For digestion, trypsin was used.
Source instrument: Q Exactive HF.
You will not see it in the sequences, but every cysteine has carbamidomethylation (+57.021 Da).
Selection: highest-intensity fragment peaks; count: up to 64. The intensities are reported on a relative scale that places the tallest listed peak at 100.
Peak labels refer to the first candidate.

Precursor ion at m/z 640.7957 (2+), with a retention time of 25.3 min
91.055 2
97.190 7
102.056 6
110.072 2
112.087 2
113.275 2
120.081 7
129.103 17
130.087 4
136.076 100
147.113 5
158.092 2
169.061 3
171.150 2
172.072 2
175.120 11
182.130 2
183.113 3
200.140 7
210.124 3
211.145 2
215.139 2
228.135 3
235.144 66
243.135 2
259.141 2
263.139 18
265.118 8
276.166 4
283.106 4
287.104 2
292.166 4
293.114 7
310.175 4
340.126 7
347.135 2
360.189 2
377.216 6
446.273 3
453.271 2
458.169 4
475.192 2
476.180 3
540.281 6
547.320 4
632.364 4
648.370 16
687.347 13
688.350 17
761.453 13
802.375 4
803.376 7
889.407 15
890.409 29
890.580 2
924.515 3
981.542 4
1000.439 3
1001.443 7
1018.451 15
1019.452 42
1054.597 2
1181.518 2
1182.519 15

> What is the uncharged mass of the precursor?
Applying (m/z − 1.00728) × 2 yields 1279.577 Da.

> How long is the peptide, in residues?
Length: 10 residues.

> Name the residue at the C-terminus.
Arginine, written R.

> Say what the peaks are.
175.120 y1 +R, 276.166 y2 +T, 377.216 y3 +T, 540.281 y4 +Y, 687.347 y5 +F, 802.375 y6 +D, 889.407 y7 +S, 1018.451 y8 +E, 1181.518 y9 +Y, 263.139 b2 +VY, 158.092 y1-NH3, 259.141 y2-NH3, 360.189 y3-NH3, 1000.439 y8-H2O, 235.144 a2, 265.118 internal YT, 293.114 internal YE, 102.056 immonium E, 112.087 immonium R-NH3, 120.081 immonium F, 136.076 immonium Y

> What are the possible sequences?
- VYESDFYTTR, probability 0.99

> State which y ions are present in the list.
y1, y2, y3, y4, y5, y6, y7, y8 and y9.

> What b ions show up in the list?
b2.

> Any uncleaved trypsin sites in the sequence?
Count: 0.